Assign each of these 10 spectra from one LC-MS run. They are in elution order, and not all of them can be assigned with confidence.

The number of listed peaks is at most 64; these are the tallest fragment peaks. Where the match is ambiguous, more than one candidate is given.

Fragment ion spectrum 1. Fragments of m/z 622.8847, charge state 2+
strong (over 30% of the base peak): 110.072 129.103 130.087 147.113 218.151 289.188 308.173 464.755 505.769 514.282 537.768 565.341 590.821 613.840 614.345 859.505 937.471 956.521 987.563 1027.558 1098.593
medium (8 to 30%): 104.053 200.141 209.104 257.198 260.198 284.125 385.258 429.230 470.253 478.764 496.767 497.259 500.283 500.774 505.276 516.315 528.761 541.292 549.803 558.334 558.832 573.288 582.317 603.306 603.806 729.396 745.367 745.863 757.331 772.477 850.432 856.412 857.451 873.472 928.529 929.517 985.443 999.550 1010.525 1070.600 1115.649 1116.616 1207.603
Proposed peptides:
1. KKQSSIVQAVR with an M+1 precursor	moderate, 70%
Annotation: 772.477 [y7], 859.505 [y8], 987.563 [y9], 558.334 [y10++], 257.198 [b2], 385.258 [b3], 558.832 [y10++ M+1]

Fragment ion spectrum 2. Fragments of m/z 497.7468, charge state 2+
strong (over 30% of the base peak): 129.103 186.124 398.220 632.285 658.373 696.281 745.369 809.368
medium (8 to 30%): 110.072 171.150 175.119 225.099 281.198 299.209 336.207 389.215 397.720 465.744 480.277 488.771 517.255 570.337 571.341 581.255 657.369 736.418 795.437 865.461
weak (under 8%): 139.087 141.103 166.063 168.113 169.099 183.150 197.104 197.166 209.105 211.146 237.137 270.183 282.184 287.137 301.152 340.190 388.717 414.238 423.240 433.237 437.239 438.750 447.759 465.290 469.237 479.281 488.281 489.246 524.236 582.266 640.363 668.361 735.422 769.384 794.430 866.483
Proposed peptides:
1. GKLN(deam)GMAM(ox)R	weak, 60%
2. GKLN(deam)GM(ox)AMR	weak, 40%
Annotation under the best match: 175.119 [y1], 524.236 [y4], 581.255 [y5], 696.281 [y6], 809.368 [y7], 469.237 [y8++], 186.124 [b2], 299.209 [b3], 414.238 [b4], 517.255 [y5-CH4SO], 632.285 [y6-CH4SO], 745.369 [y7-CH4SO], 437.239 [y8-CH4SO++], 168.113 [b2-H2O], 169.099 [b2-NH3], 281.198 [b3-H2O], 282.184 [b3-NH3], 465.744 [parent-CH4SO++]

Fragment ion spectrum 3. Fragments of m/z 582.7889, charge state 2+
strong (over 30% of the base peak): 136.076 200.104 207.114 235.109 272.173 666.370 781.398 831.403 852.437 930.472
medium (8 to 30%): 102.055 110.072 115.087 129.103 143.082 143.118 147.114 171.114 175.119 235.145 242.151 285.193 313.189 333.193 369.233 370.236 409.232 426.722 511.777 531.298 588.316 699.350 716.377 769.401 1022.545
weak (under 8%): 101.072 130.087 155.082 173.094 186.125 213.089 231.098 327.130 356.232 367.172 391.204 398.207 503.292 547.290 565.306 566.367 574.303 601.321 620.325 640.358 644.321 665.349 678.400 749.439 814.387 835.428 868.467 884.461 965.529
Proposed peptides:
1. AYVDQGPTWK	very strong, 99%
Mass error: +1.8 ppm; Termini: one end was not made by the enzyme; Stretches of unproven order: A1-Y2, P7-T8
Annotation: 147.114 [y1], 333.193 [y2], 531.298 [y4], 588.316 [y5], 716.377 [y6], 831.403 [y7], 930.472 [y8], 235.109 [b2], 129.103 [y1-H2O], 130.087 [y1-NH3], 699.350 [y6-NH3], 207.114 [a2], 155.082 [GP internal], 101.072 [Q immonium], 136.076 [Y immonium]

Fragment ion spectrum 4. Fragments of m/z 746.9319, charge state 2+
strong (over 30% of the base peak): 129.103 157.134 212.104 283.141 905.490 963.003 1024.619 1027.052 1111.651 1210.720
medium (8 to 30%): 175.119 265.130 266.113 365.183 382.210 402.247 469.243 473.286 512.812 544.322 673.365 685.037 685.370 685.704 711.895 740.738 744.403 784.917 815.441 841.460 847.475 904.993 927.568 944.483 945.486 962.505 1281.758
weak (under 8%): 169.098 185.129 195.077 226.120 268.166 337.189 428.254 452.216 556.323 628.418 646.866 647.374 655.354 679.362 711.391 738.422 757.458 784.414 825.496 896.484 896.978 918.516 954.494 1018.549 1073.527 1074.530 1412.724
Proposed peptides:
1. NPAVSPGLE(me)QVVLR	moderate, 75%
2. NPAVSPGLEQVVLR(me)	very weak, 5%
Annotation under the best match: 175.119 [y1], 757.458 [y6], 927.568 [y8], 1024.619 [y9], 512.812 [y9++], 1111.651 [y10], 556.323 [y10++], 1210.720 [y11], 1281.758 [y12], 212.104 [b2], 283.141 [b3], 382.210 [b4], 469.243 [b5], 195.077 [b2-NH3], 265.130 [b3-H2O], 266.113 [b3-NH3], 365.183 [b4-NH3], 452.216 [b5-NH3], 738.422 [parent-NH3++], 268.166 [PAV internal]

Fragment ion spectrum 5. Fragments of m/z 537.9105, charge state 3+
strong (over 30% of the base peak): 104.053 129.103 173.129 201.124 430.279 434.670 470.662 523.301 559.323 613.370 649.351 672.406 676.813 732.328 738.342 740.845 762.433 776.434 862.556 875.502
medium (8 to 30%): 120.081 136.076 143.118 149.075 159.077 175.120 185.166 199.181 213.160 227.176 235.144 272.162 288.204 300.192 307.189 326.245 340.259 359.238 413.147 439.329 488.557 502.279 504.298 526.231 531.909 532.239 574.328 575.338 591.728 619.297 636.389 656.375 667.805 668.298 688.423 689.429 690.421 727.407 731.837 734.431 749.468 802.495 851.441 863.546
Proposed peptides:
1. MQDLNANDIEAAIR, carrying a calcium ion in place of two protons (+37.947 Da) at an undetermined site	strong, 90%
Annotation: 175.120 [y1], 288.204 [y2], 359.238 [y3], 430.279 [y4], 559.323 [y5], 672.406 [y6], 619.297 [y11++], 676.813 [y12++], 740.845 [y13++], 667.805 [y12-H2O++], 668.298 [y12-NH3++], 731.837 [y13-H2O++], 732.328 [y13-NH3++], 531.909 [parent-H2O+++], 532.239 [parent-NH3+++], 104.053 [M immonium]

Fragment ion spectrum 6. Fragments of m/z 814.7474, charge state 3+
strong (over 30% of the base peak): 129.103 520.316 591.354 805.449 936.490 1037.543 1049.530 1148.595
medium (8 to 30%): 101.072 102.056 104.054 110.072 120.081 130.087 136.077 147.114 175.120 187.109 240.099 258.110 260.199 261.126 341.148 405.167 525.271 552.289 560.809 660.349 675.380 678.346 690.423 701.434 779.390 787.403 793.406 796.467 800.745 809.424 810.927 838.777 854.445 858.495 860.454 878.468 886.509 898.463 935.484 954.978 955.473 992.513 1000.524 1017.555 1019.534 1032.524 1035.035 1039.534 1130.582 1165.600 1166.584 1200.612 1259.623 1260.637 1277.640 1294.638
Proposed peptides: no confident match

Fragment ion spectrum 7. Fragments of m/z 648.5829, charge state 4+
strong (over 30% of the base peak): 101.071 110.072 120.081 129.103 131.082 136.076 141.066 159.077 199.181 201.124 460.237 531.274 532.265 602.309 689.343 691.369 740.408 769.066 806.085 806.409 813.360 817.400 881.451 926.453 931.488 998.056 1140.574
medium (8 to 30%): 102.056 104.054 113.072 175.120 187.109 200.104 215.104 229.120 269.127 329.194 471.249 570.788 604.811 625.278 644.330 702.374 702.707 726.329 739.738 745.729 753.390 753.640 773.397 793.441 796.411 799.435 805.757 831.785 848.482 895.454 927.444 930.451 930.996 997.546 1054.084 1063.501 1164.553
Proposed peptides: unknown

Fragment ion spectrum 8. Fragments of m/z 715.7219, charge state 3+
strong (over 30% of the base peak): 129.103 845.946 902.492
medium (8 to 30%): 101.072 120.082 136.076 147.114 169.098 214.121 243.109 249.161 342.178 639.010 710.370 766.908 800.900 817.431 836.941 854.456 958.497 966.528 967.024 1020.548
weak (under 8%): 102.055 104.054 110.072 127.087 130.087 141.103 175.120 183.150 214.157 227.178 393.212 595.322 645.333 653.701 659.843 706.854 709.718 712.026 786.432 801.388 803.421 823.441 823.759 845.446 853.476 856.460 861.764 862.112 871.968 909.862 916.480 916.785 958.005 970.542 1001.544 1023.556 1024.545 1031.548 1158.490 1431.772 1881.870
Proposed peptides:
1. VNQIGTLTETLEAID(me)MARR	weak, 45%
2. VNQIGTLTETLE(me)AIDMARR	very weak, 20%
3. VNQIGTLTETLEAIDMAR(me)R	very weak, 15%
4. VNQIGTLTE(me)TLEAIDMARR	very weak, 5%
Annotation under the best match: 175.120 [y1], 595.322 [y10++], 659.843 [y11++], 710.370 [y12++], 766.908 [y13++], 817.431 [y14++], 845.946 [y15++], 902.492 [y16++], 966.528 [y17++], 1023.556 [y18++], 214.121 [b2], 342.178 [b3], 836.941 [y15-H2O++], 958.005 [y17-NH3++], 709.718 [parent-H2O+++], 243.109 [NQ internal], 101.072 [Q immonium], 102.055 [E immonium], 104.054 [M immonium], 967.024 [y17++ M+1]

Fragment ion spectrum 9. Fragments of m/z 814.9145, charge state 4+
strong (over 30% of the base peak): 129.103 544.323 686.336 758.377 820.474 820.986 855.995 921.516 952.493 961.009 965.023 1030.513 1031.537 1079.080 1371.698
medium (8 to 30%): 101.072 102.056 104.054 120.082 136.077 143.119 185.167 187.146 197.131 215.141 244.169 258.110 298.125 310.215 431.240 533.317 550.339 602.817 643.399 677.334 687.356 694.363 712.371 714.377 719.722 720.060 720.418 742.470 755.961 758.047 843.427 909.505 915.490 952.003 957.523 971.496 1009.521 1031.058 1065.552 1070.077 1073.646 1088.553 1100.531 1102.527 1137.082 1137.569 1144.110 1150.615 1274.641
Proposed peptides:
1. TAGPGNTLMQEPMSMAEAMRLPTVVVIQQR	strong, 90%
Mass error: +1.6 ppm; Termini: one end was not made by the enzyme; Stretches of unproven order: T1-L8, M9-E11, A18-V24, Q28-R30
Annotation: 431.240 [y3], 544.323 [y4], 643.399 [y5], 742.470 [y6], 755.961 [y13++], 820.474 [y14++], 855.995 [y15++], 921.516 [y16++], 965.023 [y17++], 687.356 [y18+++], 1079.080 [y19++], 719.722 [y19+++], 712.371 [b8], 1100.531 [b11], 1070.077 [y19-H2O++], 1371.698 [y24-NH3++], 694.363 [b8-H2O], 101.072 [Q immonium], 102.056 [E immonium], 104.054 [M immonium], 720.060 [y19+++ M+1]

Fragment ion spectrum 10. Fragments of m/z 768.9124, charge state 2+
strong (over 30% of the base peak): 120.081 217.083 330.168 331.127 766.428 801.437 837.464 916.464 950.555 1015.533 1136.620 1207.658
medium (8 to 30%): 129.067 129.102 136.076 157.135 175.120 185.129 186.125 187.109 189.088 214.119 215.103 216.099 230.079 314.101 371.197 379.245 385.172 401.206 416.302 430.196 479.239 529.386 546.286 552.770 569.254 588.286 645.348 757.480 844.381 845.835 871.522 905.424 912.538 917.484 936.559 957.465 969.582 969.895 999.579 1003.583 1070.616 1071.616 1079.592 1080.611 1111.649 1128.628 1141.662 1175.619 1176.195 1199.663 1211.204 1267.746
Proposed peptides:
1. SELAGELAPFLSFR	very strong, 99%
Mass error: +7.7 ppm; Termini: one end was not made by the enzyme; Stretches of unproven order: S1-E2, P9-F13
Annotation: 175.120 [y1], 766.428 [y6], 837.464 [y7], 950.555 [y8], 1079.592 [y9], 1136.620 [y10], 1207.658 [y11], 217.083 [b2], 330.168 [b3], 401.206 [b4], 189.088 [a2], 371.197 [ELAG internal], 120.081 [F immonium]

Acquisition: Source species: Desulfofundulus sp. TPOSR. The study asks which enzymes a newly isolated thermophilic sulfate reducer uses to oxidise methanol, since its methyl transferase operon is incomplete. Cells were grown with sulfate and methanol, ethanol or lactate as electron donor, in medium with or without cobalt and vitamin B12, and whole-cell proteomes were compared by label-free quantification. Conditions of this sample: strain: TPOSR (DSM 110707); genome: GCF_011393055.1; material: cells; treatment: lactate (20 mM) as electron donor; time: mid-exponential phase. Proteins were subjected to digestion with trypsin. Run on Orbitrap Exploris 480, fragmented with HCD.